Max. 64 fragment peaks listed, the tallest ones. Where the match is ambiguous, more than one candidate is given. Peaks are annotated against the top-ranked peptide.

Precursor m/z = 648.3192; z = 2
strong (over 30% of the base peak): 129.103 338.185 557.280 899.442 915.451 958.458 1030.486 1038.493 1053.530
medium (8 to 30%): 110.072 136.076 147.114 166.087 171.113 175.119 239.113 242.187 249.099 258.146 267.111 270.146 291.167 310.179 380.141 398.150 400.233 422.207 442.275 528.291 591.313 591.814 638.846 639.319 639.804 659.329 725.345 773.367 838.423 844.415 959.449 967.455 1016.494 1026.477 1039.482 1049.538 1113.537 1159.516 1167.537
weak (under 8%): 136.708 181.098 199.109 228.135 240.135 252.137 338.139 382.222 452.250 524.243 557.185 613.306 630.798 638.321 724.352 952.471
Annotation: 175.12 [y1+ +R] | 338.19 [y2+ +Y] | 524.24 [y4+ +AD] | 838.42 [y7+ +NSL] | 967.46 [y8+ +E] | 1038.49 [y9+ +A] | 1167.54 [y10+ +E] | 258.15 [b2+ +KE] | 958.46 [b9+] | 240.14 [b2-H2O+] | 639.32 [precursor-H2O++] | 639.80 [precursor-NH3++] | 136.08 [Y immonium]
Best hit: KEAENSLADYR (99%)
Elemental formula: C54H86N16O21; Calculated monoisotopic mass: 1294.6153 Da; Intensity explained: 25%; Backbone bonds with an ion: 7 of 10; Precursor neutral mass: 1294.624 Da; Order taken from the database: N5-L7, A8-D9

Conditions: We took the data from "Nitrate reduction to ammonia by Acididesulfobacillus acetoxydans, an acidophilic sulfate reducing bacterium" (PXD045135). The sample material stems from Acididesulfobacillus acetoxydans. Sample conditions: strain: DSM 29876; material: cells; medium: anoxic basal medium with glycerol and yeast extract; time: mid-exponential phase; treatment: sulfate as electron acceptor (20 mM sulfate). Digestion was done with trypsin. Fragmentation: HCD; instrument: Orbitrap Exploris 480.